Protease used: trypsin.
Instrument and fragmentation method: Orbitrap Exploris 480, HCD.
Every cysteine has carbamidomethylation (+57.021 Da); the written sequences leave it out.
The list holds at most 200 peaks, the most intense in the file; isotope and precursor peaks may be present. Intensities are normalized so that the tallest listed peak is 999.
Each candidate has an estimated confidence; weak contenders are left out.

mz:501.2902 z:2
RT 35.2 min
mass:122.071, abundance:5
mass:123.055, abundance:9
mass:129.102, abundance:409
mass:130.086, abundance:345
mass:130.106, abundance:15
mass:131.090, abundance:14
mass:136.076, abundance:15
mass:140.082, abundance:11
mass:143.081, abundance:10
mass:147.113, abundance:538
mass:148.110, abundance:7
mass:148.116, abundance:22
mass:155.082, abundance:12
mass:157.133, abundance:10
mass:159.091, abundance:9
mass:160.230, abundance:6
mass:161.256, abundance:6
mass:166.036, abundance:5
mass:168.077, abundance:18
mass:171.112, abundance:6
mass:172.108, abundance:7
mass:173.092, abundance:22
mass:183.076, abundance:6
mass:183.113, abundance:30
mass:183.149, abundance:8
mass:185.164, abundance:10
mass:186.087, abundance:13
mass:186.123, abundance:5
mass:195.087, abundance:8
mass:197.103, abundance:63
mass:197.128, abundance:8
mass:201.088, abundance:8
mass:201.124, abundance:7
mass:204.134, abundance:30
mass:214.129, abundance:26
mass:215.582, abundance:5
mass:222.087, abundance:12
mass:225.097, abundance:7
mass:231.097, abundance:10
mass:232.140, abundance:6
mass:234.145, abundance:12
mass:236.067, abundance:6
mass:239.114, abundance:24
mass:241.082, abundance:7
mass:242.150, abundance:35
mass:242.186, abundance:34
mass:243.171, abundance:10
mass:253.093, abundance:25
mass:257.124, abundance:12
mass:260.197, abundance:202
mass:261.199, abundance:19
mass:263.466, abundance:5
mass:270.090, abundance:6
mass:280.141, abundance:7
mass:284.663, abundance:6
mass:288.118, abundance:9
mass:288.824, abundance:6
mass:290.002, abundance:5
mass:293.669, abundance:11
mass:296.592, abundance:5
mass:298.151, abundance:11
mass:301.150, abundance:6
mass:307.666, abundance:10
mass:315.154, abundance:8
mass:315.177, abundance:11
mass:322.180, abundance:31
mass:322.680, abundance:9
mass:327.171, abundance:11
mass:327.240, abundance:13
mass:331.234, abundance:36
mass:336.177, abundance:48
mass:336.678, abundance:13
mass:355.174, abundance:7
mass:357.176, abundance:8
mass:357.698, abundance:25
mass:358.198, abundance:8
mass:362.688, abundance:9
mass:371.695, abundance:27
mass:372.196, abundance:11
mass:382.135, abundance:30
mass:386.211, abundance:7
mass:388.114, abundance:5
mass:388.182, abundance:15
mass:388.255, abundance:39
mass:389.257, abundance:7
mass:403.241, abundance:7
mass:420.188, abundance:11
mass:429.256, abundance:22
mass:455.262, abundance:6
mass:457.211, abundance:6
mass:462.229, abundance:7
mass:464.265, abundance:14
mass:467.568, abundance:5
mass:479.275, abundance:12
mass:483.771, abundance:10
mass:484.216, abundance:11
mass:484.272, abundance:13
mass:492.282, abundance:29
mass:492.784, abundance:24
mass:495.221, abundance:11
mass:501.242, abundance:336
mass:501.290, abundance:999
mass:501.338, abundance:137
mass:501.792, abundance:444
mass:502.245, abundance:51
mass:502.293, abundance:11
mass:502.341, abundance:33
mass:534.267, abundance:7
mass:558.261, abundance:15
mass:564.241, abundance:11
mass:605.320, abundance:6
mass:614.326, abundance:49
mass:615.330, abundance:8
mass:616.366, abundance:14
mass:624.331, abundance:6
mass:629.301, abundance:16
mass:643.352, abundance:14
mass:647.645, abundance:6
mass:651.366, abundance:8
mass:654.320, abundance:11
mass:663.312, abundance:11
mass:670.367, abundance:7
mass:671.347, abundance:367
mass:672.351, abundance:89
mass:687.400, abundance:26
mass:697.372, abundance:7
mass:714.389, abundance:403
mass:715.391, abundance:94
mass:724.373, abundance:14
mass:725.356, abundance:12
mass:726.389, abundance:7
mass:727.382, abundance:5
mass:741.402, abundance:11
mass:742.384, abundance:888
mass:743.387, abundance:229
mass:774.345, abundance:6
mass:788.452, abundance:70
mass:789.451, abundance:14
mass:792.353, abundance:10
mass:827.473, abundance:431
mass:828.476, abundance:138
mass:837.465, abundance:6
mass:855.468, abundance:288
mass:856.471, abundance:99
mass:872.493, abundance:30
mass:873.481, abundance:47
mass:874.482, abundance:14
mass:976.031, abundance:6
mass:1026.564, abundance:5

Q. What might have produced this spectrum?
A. GRTADLGALK, 0.99

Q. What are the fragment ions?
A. y1 = 147.113, y2 = 260.197, y3 = 331.234, y4 = 388.255, y6 = 616.366, y7 = 687.400, y8 = 788.452, b2 = 214.129, b3 = 315.177, b4 = 386.211, b6 = 614.326, b6²⁺ = 307.666, b7 = 671.347, b7²⁺ = 336.177, b8 = 742.384, b8²⁺ = 371.695, b9 = 855.468, y1-H2O = 129.102, y1-NH3 = 130.086, y2-H2O = 242.186, y2-NH3 = 243.171, y9-NH3²⁺ = 464.265, b2-NH3 = 197.103, b3-NH3 = 298.151, b5-NH3 = 484.216, b7-NH3 = 654.320, b7-H2O²⁺ = 327.171, b8-H2O = 724.373, b8-NH3 = 725.356, b8-H2O²⁺ = 362.688, b9-H2O = 837.465, a7 = 643.352, a8 = 714.389, a9 = 827.473, prec-H2O²⁺ = 492.282, prec²⁺ = 501.290, int(TA-H2O) = 155.082, int(LG) = 171.112, int(TA) = 173.092, int(LGA) = 242.150, int(TAD) = 288.118, int(ADLG) = 357.176, y1-H2O M+1 = 130.106, y1-NH3 M+1 = 131.090, y1 M+1 = 148.116, y2 M+1 = 261.199, b7²⁺ M+1 = 336.678, b8²⁺ M+1 = 372.196, y4 M+1 = 389.257, prec-H2O²⁺ M+1 = 492.784, prec²⁺ M+1 = 501.792, prec²⁺ M+2 = 502.293, b6 M+1 = 615.330, b7 M+1 = 672.351, a8 M+1 = 715.391, b8 M+1 = 743.387, y8 M+1 = 789.451, a9 M+1 = 828.476, b9 M+1 = 856.471

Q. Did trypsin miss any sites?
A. Uncut after R2; total 1.

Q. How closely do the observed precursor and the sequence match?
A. Error in ppm: -0.7 (calculated m/z 501.2905).